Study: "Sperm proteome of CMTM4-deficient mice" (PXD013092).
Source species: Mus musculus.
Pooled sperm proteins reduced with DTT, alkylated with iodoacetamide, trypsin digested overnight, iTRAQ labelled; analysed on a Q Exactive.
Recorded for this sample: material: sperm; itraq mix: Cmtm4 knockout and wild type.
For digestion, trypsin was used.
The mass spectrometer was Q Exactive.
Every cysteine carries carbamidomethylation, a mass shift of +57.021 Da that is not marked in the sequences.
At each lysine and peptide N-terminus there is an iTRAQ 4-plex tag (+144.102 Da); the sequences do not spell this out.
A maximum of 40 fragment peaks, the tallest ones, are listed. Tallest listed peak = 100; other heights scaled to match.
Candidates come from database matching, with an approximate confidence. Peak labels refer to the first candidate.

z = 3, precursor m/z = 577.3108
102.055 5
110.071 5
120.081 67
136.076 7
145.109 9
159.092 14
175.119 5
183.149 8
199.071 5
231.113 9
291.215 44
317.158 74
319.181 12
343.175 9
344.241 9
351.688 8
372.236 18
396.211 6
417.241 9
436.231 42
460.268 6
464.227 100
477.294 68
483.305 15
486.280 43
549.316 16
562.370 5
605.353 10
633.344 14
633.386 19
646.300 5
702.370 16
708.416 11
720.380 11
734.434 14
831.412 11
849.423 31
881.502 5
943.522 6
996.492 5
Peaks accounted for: y1+ +K = 291.215 | y2+ +W = 477.294 | y4+ +GV = 633.386 | y5+ +T = 734.434 | y6+ +F = 881.502 | b3+ +AGV = 372.236 | b4+ +N = 486.280 | b5+ +F = 633.344 | b6+ +S = 720.380 | b7+ +E = 849.423 | b8+ +F = 996.492 | y2-NH3+ = 460.268 | b6-H2O+ = 702.370 | b7-H2O+ = 831.412 | a3+ = 344.241 | a5+ = 605.353 | GVW internal = 343.175 | immonium E = 102.055 | immonium F = 120.081 | immonium W = 159.092 | whole tag = 145.109
Sequences that fit: {"AGVNFSEFTGVWK": "99%"}
Mods: only the fixed ones
Molecular formula: C76[13C]6H120N18[15N]2O21
Theoretical neutral mass: 1728.9079 Da
Precursor error: +1.5 ppm
Cleavages seen: 9 of 12
Protein match: Programmed cell death protein 6 (Pdcd6, P12815)
Location: 78-90
Residues the ladder does not order: A1-V3, G10-V11